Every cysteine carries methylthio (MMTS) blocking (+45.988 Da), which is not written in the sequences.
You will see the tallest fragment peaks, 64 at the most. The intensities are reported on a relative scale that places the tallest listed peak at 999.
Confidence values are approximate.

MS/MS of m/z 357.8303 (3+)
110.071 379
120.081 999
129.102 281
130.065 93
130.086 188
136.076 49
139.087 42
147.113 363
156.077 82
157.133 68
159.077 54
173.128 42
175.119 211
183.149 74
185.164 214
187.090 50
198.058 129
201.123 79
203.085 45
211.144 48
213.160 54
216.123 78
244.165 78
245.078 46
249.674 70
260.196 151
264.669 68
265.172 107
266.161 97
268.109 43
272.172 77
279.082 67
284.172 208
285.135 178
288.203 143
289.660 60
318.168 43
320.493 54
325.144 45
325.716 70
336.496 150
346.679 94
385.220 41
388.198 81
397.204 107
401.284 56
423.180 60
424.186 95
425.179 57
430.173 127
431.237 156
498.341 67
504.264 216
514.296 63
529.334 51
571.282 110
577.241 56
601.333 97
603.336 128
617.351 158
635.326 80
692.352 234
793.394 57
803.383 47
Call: M[Oxidation]MTGGFFHK (confidence 60%); MM[Oxidation]TGGFFHK (confidence 40%)
Positional isomers that this scan does not fully resolve.
Species: Rattus norvegicus | Precursor neutral mass: 1070.469 Da
Explained peaks (top candidate):
147.11	y1
284.17	y2
431.24	y3
216.12	y3++
289.66	y4++
635.33	y5
318.17	y5++
692.35	y6
346.68	y6++
793.39	y7
397.20	y7++
279.08	b2
129.10	y1-H2O
130.09	y1-NH3
266.16	y2-H2O
388.20	y7-H2O++
430.17	b5-CH4SO
577.24	b6-CH4SO
336.50	p-CH4SO+++
159.08	TG internal
285.14	FH internal
110.07	immonium H
120.08	immonium F
Looks chimeric with: LRDADPILR (3+, m/z 356.88): y1 175.12, y2 288.20, b3 385.22, y3 401.28, y4 498.34, b5 571.28

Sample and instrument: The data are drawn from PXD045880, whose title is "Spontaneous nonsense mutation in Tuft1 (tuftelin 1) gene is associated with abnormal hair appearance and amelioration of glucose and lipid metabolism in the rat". Sample organism: Rattus norvegicus. Recorded for this sample: strain: BXH6 recombinant inbred; material: liver; genotype: Tuft1 nonsense mutant. Cleavage enzyme: trypsin. The instrument in this experiment was Orbitrap Exploris 480; ions were fragmented by HCD.